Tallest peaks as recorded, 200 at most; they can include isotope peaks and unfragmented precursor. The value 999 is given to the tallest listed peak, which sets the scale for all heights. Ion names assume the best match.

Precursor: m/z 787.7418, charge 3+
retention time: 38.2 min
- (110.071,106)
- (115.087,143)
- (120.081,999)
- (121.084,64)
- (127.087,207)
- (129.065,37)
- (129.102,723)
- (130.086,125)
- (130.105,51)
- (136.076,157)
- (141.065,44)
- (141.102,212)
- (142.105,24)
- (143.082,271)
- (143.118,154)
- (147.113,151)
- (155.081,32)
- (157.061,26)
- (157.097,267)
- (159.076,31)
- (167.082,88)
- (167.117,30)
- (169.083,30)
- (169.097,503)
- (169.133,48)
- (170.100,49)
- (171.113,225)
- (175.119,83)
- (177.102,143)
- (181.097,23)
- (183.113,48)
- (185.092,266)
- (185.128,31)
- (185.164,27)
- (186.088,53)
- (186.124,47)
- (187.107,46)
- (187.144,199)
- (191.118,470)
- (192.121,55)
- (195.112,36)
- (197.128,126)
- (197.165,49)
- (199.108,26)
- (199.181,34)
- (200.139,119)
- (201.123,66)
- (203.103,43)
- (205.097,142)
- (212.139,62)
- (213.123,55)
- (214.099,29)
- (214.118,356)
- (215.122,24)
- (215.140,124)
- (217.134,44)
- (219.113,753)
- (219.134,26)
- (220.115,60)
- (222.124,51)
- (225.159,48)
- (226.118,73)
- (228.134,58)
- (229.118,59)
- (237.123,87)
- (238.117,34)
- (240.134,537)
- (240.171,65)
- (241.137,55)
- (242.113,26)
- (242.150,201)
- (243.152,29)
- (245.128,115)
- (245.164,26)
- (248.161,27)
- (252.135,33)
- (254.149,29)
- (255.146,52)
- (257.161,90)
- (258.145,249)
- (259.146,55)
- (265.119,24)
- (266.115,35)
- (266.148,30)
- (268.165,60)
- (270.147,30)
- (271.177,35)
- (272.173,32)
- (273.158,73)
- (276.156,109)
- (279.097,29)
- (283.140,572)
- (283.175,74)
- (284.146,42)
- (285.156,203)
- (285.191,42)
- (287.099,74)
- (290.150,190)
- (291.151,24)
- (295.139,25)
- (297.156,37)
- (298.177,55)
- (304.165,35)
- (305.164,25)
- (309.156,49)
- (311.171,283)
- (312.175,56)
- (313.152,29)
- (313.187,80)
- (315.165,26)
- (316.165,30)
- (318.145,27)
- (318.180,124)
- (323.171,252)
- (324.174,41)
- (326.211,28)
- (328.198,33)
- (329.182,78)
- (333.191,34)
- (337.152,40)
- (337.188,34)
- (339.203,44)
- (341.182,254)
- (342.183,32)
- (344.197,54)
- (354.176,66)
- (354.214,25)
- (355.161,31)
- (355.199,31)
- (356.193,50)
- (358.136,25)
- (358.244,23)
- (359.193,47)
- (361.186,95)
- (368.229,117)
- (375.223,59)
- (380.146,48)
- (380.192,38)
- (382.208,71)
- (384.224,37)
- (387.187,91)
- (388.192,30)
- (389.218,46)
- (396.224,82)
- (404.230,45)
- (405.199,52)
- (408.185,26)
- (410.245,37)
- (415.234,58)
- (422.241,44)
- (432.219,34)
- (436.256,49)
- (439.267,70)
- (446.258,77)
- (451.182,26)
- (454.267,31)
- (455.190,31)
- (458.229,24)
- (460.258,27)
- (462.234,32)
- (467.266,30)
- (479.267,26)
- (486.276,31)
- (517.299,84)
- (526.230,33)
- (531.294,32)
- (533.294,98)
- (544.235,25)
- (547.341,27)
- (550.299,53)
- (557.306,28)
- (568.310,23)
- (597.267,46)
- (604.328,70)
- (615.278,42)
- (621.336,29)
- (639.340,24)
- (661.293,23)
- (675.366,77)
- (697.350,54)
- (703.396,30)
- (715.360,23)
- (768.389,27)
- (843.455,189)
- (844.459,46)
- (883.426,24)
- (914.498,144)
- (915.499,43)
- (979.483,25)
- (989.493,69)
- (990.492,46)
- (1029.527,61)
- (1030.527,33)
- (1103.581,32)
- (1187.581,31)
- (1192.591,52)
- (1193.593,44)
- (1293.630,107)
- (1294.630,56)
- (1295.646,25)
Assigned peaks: 147.113 y1 +K, 276.156 y2 +E, 405.199 y3 +E, 203.103 y3++, 533.294 y4 +K, 604.328 y5 +A, 675.366 y6 +A, 843.455 y8 +PA, 422.241 y8++, 914.498 y9 +A, 1029.527 y10 +D, 1192.591 y11 +Y, 1293.630 y12 +T, 219.113 b2 +FA, 318.180 b3 +V, 389.218 b4 +A, 460.258 b5 +A, 531.294 b6 +A, 129.102 y1-H2O, 130.086 y1-NH3, 258.145 y2-H2O, 387.187 y3-H2O, 329.182 y6-H2O++, 191.118 a2, 214.118 internal AAA, 240.134 internal AAP, 242.150 internal AVA, 271.177 internal AAK, 283.140 internal PAN, 285.156 internal AAAA, 311.171 internal AAAP, 313.187 internal AVAA, 354.176 internal APAN, 355.161 internal DAPA, 380.146 internal TYD, 396.224 internal PANI, 439.267 internal PAAAK, 451.182 internal TYDA, 568.310 internal PAAAKE, 120.081 immonium F, 136.076 immonium Y, 121.084 immonium F isotope, 130.105 y1-H2O isotope, 192.121 a2 isotope, 215.122 internal AAA isotope, 220.115 b2 isotope, 241.137 internal AAP isotope, 243.152 internal AVA isotope, 259.146 y2-H2O isotope, 284.146 internal PAN isotope, 312.175 internal AAAP isotope, 388.192 y3-H2O isotope, 844.459 y8 isotope, 915.499 y9 isotope, 1030.527 y10 isotope, 1193.593 y11 isotope, 1294.630 y12 isotope
Peptide matches:
  FAVAAAAAPANITYDAPAAAKEEK [99%]
Modifications: none
Molecular formula: C106H165N27O34
Explained intensity: 48%
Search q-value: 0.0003
Measured neutral mass: 2360.204 Da
Order not shown by the fragments: F1-A2, A7-I12, P17-A18

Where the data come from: Proteins were cut into peptides with trypsin. Ion dissociation was performed by HCD.